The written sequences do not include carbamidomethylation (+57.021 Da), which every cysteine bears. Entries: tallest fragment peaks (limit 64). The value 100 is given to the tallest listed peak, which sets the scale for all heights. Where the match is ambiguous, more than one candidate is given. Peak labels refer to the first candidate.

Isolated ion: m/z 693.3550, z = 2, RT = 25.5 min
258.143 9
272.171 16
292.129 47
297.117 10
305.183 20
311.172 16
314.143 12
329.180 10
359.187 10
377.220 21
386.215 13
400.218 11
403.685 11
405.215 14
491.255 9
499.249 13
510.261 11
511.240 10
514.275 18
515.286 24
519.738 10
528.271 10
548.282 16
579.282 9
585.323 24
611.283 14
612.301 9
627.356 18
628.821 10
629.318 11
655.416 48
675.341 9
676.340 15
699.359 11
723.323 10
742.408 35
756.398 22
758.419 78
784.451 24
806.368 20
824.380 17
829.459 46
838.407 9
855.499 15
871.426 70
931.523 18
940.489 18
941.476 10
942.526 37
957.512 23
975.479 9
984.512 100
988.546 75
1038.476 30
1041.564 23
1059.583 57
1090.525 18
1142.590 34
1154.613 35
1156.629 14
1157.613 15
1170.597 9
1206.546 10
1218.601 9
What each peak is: 305.183 y3, 491.255 y4, 548.282 y5, 758.419 y7, 829.459 y8, 957.512 y9, 1142.590 y11, 838.407 b8, 940.489 y9-NH3
Candidate: GWGQQAPLGWSAK (0.99)
Modified residues: none
Calculated monoisotopic mass: 1384.6888 Da
Share of listed intensity explained: 18%
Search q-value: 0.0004
Source protein: Enoyl-[acyl-carrier-protein] reductase [NADH] (MXAN_6034, Q1CZK4)
Residues: 206-218
Neutral mass: 1384.695 Da
Probable second peptide in the scan: STKYDQTVDVSINLGVDPK (3+, m/z 693.69): 742.408 y7, 824.380 b7, 942.526 y9, 1038.476 b9

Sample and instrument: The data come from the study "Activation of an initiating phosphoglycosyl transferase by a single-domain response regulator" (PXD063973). Organism: Myxococcus xanthus DK 1622. Cells grown exponentially in 1% CTT broth; whole-cell SLS lysis, trypsin digest and DIA, or biotin labelling, streptavidin pull-down and on-bead digest with DDA; nanoLC C18, Orbitrap Exploris 480, HCD. Recorded for this sample: strain: DK1622 background; material: cells. Proteins were cut into peptides with trypsin. Tandem mass spectra were obtained on Orbitrap Exploris 480 by means of HCD fragmentation.